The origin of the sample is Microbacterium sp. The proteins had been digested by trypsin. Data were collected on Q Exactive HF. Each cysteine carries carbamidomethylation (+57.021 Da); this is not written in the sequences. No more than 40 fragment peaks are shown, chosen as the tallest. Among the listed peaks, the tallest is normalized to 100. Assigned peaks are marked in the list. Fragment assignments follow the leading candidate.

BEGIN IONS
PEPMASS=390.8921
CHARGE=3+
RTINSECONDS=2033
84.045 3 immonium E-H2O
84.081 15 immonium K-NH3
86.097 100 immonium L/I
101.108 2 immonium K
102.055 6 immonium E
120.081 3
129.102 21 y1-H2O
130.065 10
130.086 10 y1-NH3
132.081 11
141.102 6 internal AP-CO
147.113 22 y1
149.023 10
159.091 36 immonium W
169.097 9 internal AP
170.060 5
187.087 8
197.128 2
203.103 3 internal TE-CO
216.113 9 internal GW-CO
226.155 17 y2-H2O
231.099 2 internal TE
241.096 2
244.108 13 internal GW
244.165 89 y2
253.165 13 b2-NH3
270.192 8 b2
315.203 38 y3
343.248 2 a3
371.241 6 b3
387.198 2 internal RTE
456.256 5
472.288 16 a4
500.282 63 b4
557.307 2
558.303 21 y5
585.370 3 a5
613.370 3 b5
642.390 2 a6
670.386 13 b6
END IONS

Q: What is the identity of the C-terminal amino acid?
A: Lysine [K].

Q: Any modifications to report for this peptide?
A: Negative.

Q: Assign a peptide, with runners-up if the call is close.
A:
1. LRTELGWAPK	99%

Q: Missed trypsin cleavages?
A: The chain stayed uncut after R2, which makes 1.